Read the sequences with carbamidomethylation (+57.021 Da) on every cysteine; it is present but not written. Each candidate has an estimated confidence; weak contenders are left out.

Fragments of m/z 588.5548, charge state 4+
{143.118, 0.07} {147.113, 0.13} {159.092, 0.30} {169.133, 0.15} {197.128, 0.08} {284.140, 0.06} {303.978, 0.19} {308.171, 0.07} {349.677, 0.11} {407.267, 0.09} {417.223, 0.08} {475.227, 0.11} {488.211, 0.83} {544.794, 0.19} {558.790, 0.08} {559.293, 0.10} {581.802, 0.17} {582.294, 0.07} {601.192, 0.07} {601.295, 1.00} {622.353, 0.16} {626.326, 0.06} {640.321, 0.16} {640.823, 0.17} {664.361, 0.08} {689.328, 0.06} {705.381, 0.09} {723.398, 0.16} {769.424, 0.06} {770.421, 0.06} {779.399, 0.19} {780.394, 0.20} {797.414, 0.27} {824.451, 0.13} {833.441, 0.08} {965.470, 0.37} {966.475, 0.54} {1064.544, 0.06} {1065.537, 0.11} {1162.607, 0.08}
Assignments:
  147.113 y1 +K
  622.353 y5
  723.398 y6 +T
  824.451 y7 +T
  308.171 b3 +AVH
  705.381 b6 +FIH
  833.441 b7 +Q
  417.223 b7 2+
  558.790 b9 2+ +PW
  640.321 b10 2+ +Y
  143.118 a2
  159.092 W immonium
  559.293 b9 2+ isotope
  640.823 b10 2+ isotope
Sequences that fit:
#1 AVHFIHQPWYFTTTYNVVK: 99%
Mods: none; Elemental formula: C115H159N27O27; Error: +0.1 ppm; Cleavages seen: 9 of 18; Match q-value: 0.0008; Protein: Cellular retinaldehyde-binding protein b (rlbp1b, Q6P027); Position in protein: 237-255; Protein's organism: Danio rerio; Neutral mass: 2350.190 Da; Residues whose order the peaks leave open: A1-H3, F4-H6, P8-W9, F11-T12, Y15-V18

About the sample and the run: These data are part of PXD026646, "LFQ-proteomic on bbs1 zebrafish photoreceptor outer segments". Source species: Danio rerio. Sample details: material: photoreceptor outer segments (retina); genotype: bbs1 knockout; time: adult, 5 months; extract: sucrose gradient enriched outer segments. Digest: trypsin. Instrument: Q Exactive HF (fragmentation by HCD).